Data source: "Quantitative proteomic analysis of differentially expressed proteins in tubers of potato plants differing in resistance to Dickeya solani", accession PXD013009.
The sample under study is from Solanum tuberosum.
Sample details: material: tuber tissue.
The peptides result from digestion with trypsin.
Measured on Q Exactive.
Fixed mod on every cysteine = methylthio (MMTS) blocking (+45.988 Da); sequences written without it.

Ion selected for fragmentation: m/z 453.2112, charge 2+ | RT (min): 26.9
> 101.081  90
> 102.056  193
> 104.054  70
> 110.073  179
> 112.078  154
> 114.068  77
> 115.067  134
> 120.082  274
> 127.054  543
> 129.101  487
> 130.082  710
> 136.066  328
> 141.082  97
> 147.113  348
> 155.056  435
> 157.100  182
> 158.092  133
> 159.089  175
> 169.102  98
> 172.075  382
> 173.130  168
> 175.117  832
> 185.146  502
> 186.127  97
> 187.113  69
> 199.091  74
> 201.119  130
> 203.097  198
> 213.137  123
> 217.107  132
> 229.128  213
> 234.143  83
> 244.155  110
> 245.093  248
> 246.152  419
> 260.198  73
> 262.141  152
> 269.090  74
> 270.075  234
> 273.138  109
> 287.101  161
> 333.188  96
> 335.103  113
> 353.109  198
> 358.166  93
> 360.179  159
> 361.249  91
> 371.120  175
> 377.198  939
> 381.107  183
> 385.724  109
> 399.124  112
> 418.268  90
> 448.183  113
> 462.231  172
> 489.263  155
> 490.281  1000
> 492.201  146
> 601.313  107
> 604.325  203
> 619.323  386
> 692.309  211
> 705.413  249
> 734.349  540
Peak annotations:
m/z 102.056: imm(E)
m/z 104.054: imm(M)
m/z 158.092: y1-NH3
m/z 172.075: b2
m/z 175.117: y1
m/z 229.128: y2-NH3
m/z 246.152: y2
m/z 269.090: b3-H2O
m/z 270.075: b3-NH3
m/z 287.101: b3
m/z 377.198: y3
m/z 490.281: y4
m/z 601.313: y5-H2O
m/z 619.323: y5
m/z 734.349: y6
Likeliest peptide: GNDEIMAR
Estimated confidence: 0.99
Modified residues: none | Formula: C35H60N12O14S | Precursor mass error: +0.6 ppm | Backbone bonds with an ion: 6 of 7 | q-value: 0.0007 | Residues the ladder does not order: G1-N2